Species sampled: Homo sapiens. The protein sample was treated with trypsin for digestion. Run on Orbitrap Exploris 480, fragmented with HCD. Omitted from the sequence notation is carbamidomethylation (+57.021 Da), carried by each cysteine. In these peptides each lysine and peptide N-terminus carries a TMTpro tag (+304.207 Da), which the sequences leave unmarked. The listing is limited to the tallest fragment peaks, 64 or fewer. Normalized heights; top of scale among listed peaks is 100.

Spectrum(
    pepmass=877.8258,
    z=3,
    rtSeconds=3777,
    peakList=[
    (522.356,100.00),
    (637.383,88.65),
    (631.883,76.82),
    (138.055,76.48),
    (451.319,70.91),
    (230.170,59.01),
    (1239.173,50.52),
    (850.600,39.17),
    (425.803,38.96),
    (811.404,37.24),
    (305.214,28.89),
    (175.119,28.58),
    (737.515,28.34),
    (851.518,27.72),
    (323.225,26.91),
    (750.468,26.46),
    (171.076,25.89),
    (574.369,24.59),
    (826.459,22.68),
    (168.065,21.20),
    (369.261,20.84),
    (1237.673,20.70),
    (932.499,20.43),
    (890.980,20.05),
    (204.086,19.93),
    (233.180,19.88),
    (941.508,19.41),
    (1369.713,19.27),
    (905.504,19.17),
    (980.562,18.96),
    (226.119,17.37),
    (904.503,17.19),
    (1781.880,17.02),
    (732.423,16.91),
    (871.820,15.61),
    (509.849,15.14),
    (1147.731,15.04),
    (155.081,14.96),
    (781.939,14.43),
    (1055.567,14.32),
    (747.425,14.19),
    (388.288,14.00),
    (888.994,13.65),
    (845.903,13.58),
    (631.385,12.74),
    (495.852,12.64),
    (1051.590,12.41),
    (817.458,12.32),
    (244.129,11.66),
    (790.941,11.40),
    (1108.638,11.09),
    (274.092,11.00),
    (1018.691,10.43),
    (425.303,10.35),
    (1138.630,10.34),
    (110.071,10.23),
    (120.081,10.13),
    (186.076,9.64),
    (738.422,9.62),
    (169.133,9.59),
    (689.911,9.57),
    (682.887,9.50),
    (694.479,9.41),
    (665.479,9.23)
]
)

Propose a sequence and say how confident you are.
KLPAEN[Deamidated]GSSSAETLN[Deamidated]AK 99%

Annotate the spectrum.
305.214 -> whole tag | 369.261 -> b1++ | 425.803 -> b2++ | 451.319 -> y1 | 509.849 -> b4++ | 522.356 -> y2 | 574.369 -> b5++ | 631.883 -> b6++ | 637.383 -> y3 | 737.515 -> b1 | 738.422 -> b9-H2O++ | 747.425 -> b9++ | 750.468 -> y4 | 781.939 -> b10-H2O++ | 790.941 -> b10++ | 817.458 -> b11-H2O++ | 826.459 -> b11++ | 850.600 -> b2 | 851.518 -> y5 | 871.820 -> precursor-H2O+++ | 890.980 -> b12++ | 932.499 -> b13-H2O++ | 941.508 -> b13++ | 980.562 -> y6 | 1018.691 -> b4 | 1051.590 -> y7 | 1055.567 -> b15++ | 1138.630 -> y8 | 1147.731 -> b5 | 1369.713 -> y11 | 1781.880 -> y15

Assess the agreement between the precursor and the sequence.
Theory gives m/z 877.8268; the error is then -1.1 ppm.